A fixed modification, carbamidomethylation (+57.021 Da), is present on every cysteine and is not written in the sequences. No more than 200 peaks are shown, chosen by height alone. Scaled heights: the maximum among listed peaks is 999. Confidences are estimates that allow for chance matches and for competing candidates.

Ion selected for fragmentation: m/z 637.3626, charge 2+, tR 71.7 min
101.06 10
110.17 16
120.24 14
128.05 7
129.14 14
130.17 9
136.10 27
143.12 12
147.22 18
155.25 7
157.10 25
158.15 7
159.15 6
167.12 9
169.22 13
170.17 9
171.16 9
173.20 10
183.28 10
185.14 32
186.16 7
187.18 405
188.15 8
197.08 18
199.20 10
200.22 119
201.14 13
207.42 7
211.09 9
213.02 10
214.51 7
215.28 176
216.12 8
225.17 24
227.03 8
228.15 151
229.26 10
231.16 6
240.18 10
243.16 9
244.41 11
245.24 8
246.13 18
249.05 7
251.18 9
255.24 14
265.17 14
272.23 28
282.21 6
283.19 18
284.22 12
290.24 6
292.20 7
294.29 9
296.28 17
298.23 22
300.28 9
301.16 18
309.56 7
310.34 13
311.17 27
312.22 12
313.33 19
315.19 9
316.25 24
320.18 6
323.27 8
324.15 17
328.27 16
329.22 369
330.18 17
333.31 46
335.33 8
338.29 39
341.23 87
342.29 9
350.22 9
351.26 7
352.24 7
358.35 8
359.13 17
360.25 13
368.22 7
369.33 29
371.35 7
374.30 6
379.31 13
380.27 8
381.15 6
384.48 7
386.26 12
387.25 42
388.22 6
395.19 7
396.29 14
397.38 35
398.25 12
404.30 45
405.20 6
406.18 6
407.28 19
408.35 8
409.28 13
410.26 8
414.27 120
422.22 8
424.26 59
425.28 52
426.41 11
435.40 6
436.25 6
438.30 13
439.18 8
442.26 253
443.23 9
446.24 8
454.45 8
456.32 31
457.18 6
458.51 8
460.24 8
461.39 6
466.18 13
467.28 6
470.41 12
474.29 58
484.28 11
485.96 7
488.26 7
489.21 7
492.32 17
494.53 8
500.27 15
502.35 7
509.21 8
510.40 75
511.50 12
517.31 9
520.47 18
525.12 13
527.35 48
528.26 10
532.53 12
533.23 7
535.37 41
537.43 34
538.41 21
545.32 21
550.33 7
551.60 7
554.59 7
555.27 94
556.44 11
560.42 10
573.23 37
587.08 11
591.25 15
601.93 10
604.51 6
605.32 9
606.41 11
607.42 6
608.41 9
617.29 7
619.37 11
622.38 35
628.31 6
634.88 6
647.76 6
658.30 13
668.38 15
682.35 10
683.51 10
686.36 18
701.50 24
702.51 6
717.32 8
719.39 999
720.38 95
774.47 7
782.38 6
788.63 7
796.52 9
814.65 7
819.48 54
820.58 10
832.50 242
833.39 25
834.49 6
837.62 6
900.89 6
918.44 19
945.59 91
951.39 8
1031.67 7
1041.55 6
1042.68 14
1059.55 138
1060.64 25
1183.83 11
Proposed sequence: TLNLIPSMASVK (99%)
Modified residues: none; Formula: C56H100N14O17S; Monoisotopic mass: 1272.7112 Da; Share of listed intensity explained: 61%; Cleavages seen: 8 of 11; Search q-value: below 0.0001; Precursor neutral mass: 1272.711 Da; Order taken from the database: T1-L2, S10-K12
Peak labels:
187.18 → a2
215.28 → b2
228.15 → y2-H2O
311.17 → b3-H2O
316.25 → y3-NH3
329.22 → b3
333.31 → y3
387.25 → y4-NH3
388.22 → y4-NH3 isotope
404.30 → y4
405.20 → y4 isotope
414.27 → a4
424.26 → b4-H2O
442.26 → b4
443.23 → b4 isotope
527.35 → a5
535.37 → y5
537.43 → b5-H2O
555.27 → b5
556.44 → b5 isotope
622.38 → y6
701.50 → y7-H2O
702.51 → y7-H2O isotope
719.39 → y7
720.38 → y7 isotope
832.50 → y8
833.39 → y8 isotope
945.59 → y9
1059.55 → y10
1060.64 → y10 isotope

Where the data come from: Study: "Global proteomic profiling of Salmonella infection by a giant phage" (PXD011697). The sample: organism: Salmonella enterica serovar Typhimurium; material: cells; medium: M9CA medium with glucose. Proteolysis: trypsin. Data were collected on Orbitrap Fusion Lumos. MS2 resolution: low (0.5 m/z tolerance).